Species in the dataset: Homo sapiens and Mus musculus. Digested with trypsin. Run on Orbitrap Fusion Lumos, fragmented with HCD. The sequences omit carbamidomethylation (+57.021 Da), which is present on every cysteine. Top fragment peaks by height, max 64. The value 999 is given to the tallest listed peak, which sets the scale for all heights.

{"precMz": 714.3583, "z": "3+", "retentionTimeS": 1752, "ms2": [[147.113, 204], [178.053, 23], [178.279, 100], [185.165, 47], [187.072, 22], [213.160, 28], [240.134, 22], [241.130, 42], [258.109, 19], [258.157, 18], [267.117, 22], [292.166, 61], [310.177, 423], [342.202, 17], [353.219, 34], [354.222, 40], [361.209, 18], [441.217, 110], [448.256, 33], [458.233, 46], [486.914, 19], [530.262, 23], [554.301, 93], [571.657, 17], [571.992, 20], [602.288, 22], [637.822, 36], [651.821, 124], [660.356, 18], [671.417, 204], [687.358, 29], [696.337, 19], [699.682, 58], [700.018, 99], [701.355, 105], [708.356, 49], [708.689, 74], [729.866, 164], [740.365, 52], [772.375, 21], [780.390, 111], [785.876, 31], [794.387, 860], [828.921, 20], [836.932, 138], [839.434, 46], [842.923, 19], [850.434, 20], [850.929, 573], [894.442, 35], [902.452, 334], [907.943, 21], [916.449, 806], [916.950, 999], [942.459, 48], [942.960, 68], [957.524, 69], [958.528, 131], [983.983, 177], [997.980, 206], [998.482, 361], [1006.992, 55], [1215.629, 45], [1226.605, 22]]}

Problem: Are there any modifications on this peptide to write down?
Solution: Modifications to report: none.

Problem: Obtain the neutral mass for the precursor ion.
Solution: Mass (neutral) 2140.053 Da, computed as (m/z − 1.00728) × 3.

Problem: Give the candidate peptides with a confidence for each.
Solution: TRMQNQRGSGSVVGELMYK
Match probability: 0.99
Also possible: none

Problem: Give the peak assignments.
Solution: b17^2 iso1 at 916.950, b15^2 at 794.387, b17^2 at 916.449, b16^2 at 850.929, y2 at 310.177, b18^2 iso1 at 998.482, b18^2 at 997.980, y1 at 147.113, b14^2 at 729.866, b12^2 at 651.821, y3 at 441.217, b13^2 at 701.355, y4 at 554.301, parent-17^3 at 708.689, y17^2 iso1 at 942.960, y2-18 at 292.166, y6 at 740.365, parent-18^3 at 708.356, y17^2 at 942.459, y7 at 839.434, b7^2 at 458.233, b2-17 at 241.130, b15-17^2 at 785.876, b9^2 at 530.262, b11^2 at 602.288, GE internal at 187.072, y12 at 1226.605, b17-17^2 at 907.943, b2 at 258.157

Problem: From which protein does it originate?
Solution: Electrogenic aspartate/glutamate antiporter SLC25A12, mitochondrial (SLC25A12, O75746, Homo sapiens), residues 352 to 370.